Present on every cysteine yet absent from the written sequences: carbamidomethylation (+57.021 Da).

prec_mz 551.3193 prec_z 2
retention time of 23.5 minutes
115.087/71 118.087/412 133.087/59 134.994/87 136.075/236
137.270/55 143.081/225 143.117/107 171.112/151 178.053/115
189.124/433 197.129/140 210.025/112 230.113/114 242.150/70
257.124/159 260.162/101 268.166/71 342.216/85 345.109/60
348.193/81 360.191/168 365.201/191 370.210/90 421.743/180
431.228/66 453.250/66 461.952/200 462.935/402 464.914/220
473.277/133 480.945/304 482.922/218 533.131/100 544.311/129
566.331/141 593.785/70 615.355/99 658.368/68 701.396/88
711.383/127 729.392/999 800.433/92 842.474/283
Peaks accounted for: 115.087: int. AA-CO, 118.087: y1, 136.075: immonium Y, 143.081: int. AA, 143.117: a2, 171.112: b2, 189.124: y2, 197.129: int. PV, 242.150: b3, 257.124: int. GAGA, 260.162: y3, 268.166: int. APV, 342.216: a5, 348.193: int. YLA, 360.191: int. PVY, 370.210: b5, 431.228: int. APVY, 473.277: int. PVYL, 544.311: int. PVYLA, 566.331: b7, 615.355: int. PVYLAA, 701.396: a8, 711.383: b8-H2O, 729.392: b8, 842.474: b9
Sequence: IGAGAPVYLAAV
How sure: high, 99%
Formula: C52H84N12O14
Theoretical neutral mass: 1100.6230 Da
Precursor error: +1.0 ppm
Matched intensity: 63%
Cleavages seen: 8 of 11
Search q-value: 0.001
Precursor neutral mass: 1100.624 Da
Termini: one end was not made by the enzyme
Residues the ladder does not order: I1-G2, G4-A5, P6-V7

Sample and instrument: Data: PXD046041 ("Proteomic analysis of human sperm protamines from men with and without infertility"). Taxonomy: Homo sapiens. The study assesses protamine isoforms and post-translational modifications in human sperm to find how they differ in infertile men with reduced sperm motility or low sperm count. Sperm from fertile normozoospermic men, infertile asthenozoospermic men and infertile oligoasthenoteratozoospermic men were analysed by top-down and bottom-up LC-MS. These bottom-up runs digest gel-isolated protamine bands with trypsin, chymotrypsin or elastase. The sample: material: sperm; extract: acid-extracted protamines, gel bands of protamine 1 and 2. Proteins were subjected to digestion with trypsin. Mass spectrometer: Orbitrap Fusion Lumos.